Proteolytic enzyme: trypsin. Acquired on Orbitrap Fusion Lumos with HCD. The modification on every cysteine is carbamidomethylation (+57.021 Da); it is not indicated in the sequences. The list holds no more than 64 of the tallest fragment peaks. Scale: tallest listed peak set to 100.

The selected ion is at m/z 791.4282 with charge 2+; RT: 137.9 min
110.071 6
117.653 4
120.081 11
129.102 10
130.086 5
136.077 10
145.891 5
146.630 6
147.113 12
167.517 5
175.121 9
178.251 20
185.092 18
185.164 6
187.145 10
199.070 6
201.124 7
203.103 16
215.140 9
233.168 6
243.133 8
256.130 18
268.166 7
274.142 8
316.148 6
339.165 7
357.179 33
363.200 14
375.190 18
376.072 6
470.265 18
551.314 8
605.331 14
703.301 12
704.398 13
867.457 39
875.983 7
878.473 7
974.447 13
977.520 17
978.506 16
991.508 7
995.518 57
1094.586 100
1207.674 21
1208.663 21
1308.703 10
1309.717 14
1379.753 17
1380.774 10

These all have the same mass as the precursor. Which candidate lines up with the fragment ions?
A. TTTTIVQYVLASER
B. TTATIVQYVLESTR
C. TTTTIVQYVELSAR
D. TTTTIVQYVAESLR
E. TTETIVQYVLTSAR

It's B: TTATIVQYVLESTR.

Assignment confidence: high, 99%
Peak identities:
* 1094.59 = y9
* 995.52 = y8
* 867.46 = y7
* 357.18 = b4-H2O
* 1207.67 = y10
* 375.19 = b4
* 185.09 = b2-H2O
* 256.13 = b3-H2O
* 470.27 = b5-H2O
* 1379.75 = y12
* 977.52 = b9
* 203.10 = b2
* 978.51 = y8-NH3
* 363.20 = y3
* 605.33 = y5
* 1309.72 = y11 isotope
* 704.40 = y6
* 136.08 = Y immonium
* 1308.70 = y11
* 187.15 = internal TI-CO
* 215.14 = internal TI
* 175.12 = y1
* 243.13 = internal LE
* 274.14 = b3
* 878.47 = b8